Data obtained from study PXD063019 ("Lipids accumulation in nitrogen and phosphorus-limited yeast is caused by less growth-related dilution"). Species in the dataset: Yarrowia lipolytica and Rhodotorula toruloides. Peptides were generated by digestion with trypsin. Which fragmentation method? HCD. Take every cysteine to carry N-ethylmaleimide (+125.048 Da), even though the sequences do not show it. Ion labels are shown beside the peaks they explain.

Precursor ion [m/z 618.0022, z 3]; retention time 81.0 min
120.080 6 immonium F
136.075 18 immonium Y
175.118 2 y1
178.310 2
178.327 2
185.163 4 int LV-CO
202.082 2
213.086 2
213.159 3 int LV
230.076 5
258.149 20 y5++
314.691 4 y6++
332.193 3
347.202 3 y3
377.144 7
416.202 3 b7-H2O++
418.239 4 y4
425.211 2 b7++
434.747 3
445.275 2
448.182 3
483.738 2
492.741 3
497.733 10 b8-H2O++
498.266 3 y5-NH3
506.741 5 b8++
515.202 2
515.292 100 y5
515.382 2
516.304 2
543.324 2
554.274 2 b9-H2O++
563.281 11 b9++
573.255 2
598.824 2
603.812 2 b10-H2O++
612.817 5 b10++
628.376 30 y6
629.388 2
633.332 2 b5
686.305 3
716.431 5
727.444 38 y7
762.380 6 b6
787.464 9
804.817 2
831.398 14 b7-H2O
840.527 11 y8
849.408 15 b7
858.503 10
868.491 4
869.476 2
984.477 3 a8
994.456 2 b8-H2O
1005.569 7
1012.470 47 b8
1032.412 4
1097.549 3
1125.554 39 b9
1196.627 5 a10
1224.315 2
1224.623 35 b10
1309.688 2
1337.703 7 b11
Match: DRTIFESYLVIPAATR [99%]
Modifications: none; Formula: C84H134N22O25; Mass error: -2.3 ppm; Share of listed intensity explained: 81%; From protein: Voltage gated chloride channel domain-containing protein (FGENESH: predicted gene_8.508, A0A0K3CJH0); Organism: Rhodotorula toruloides; Measured neutral mass: 1850.985 Da; Order not fixed by the main ion series: D1-F5, A14-T15
Apparently also in the isolation window: NDFAASLAIANK [z=2] - b2 at 230.08, y3 at 332.19, b3 at 377.14, y4 at 445.28, b4 at 448.18, y7 at 716.43, y8 at 787.46, y9 at 858.50, y10 at 1005.57